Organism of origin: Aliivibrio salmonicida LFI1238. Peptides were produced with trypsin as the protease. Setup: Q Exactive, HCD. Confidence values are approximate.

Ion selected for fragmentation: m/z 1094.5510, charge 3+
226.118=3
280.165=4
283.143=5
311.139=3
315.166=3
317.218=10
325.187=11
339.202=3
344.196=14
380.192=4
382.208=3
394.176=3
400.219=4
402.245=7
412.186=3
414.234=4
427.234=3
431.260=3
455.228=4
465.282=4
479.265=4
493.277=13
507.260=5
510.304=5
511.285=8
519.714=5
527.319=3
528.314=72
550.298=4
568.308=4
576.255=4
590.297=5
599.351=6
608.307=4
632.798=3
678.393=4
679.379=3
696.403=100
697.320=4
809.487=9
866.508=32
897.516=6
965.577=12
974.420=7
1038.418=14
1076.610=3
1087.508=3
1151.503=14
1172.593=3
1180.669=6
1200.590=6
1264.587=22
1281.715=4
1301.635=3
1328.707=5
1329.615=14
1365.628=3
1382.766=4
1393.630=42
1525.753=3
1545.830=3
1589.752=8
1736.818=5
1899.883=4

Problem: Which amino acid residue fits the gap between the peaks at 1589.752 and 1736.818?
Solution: The match is phenylalanine (F): gap 147.066, residue mass 147.068.

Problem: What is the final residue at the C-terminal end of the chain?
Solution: Lysine, i.e. K.

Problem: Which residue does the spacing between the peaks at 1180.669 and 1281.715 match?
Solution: The difference is 101.046, which corresponds to threonine (T), residue mass 101.048.

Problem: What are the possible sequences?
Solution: M(+15.99)VEERDFDLIEPVFYTTSQVGIPAPNLGK - 99%

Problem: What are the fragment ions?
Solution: y3 at 317.218; y4 at 431.260; y5 at 528.314; y6 at 599.351; y7 at 696.403; y8 at 809.487; y9 at 866.508; y10 at 965.577; y12 at 1180.669; y13 at 1281.715; y14 at 1382.766; y15 at 1545.830; b8 at 1038.418; b8^2 at 519.714; b9 at 1151.503; b9^2 at 576.255; b10 at 1264.587; b10^2 at 632.798; b11 at 1393.630; b11^2 at 697.320; b13 at 1589.752; b14 at 1736.818; b15 at 1899.883; y4-NH3 at 414.234; y5-NH3 at 511.285; y7-NH3 at 679.379; y11-NH3 at 1076.610; b8-CH4SO at 974.420; b9-CH4SO at 1087.508; b10-CH4SO at 1200.590; b13-CH4SO at 1525.753; a11 at 1365.628; FY-CO internal at 283.143; FY internal at 311.139; SQV internal at 315.166; PNL internal at 325.187; GIPA internal at 339.202; PVF internal at 344.196; PAPN internal at 380.192; PNLG internal at 382.208; FYT-H2O internal at 394.176; FYT internal at 412.186; PAPNL internal at 493.277; PVFY internal at 507.260; PAPNLG internal at 550.298; PVFYT internal at 608.307

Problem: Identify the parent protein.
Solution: Aspartate-semialdehyde dehydrogenase (asd, B6EIH6), residues 20 to 48.

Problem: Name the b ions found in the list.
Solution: b8, b9, b10, b11, b13, b14 and b15.

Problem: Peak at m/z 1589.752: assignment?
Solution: The ion b13 gives the peak at m/z 1589.752; it corresponds to the first 13 residues (MVEERDFDLIEPV), charge 1+.

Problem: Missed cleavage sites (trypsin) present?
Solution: The number of missed sites is 1: after R5.